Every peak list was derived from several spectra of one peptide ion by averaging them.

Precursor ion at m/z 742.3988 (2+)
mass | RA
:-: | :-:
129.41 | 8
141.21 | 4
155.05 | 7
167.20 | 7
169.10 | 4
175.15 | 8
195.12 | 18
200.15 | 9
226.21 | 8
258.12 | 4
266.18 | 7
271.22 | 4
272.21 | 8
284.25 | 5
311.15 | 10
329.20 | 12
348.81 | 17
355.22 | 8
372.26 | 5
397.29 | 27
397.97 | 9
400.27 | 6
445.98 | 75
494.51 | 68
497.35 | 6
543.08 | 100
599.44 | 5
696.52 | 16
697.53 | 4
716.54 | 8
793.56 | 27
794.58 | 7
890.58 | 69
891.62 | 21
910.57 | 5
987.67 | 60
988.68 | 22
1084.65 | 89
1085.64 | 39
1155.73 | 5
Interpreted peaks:
m/z 175.15: y1
m/z 200.15: b3
m/z 272.21: y2-H2O
m/z 311.15: b4-H2O
m/z 329.20: b4
m/z 372.26: a5
m/z 397.29: y7++
m/z 400.27: b5
m/z 445.98: y8++
m/z 494.51: y9++
m/z 497.35: b6
m/z 543.08: y10++
m/z 599.44: y5
m/z 696.52: y6
m/z 697.53: y6 13C
m/z 793.56: y7
m/z 794.58: y7 13C
m/z 890.58: y8
m/z 891.62: y8 13C
m/z 987.67: y9
m/z 988.68: y9 13C
m/z 1084.65: y10
m/z 1085.64: y10 13C
m/z 1155.73: y11
Hits:
* AGAEAPPPPPPVIDR	almost certain
Mods: none; Molecular formula: C67H106N18O20; Theoretical neutral mass: 1482.7831 Da; Share of listed intensity explained: 85%; Bonds covered: 9 of 14; Order not fixed by the main ion series: A1-A3, P11-D14

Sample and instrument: Source organism: Zea mays. Which fragmentation method? HCD. Fragments were measured at unit resolution, so match them within 0.5 m/z.